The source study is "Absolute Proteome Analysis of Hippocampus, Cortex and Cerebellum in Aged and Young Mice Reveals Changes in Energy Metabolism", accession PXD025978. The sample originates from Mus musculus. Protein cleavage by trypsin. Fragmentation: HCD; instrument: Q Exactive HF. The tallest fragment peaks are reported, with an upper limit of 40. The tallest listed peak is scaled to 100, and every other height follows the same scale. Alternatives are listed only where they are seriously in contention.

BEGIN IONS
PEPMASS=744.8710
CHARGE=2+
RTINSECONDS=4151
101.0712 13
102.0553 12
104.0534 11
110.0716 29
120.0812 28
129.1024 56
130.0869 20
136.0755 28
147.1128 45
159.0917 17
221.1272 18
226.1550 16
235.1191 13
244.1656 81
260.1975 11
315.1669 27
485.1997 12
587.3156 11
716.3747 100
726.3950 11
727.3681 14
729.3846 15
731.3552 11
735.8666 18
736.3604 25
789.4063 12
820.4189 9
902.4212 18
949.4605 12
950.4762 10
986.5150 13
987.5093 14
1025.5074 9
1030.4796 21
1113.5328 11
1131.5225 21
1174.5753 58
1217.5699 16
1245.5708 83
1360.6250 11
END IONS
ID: (-17.03)-QEMNRLFGATNPK - highly likely
Calculated mass: 1487.7191 Da
Explained intensity: 62%
Protein: N-alpha-acetyltransferase 15, NatA auxiliary subunit (Naa15, Q80UM3)
Position in protein: 735-747
Neutral mass: 1487.727 Da
Peak assignments:
m/z 716.3747: y7-H2O+
m/z 1245.5708: b11+
m/z 244.1656: y2+
m/z 129.1024: y1-H2O+
m/z 147.1128: y1+
m/z 120.0812: F immonium
m/z 736.3604: p-NH3++
m/z 1131.5225: b10+
m/z 1030.4796: b9+
m/z 130.0869: y1-NH3+
m/z 902.4212: b7+
m/z 735.8666: p-H2O++
m/z 1217.5699: a11+
m/z 226.1550: y2-H2O+
m/z 101.0712: Q immonium
m/z 102.0553: E immonium
m/z 104.0534: M immonium
m/z 587.3156: y6+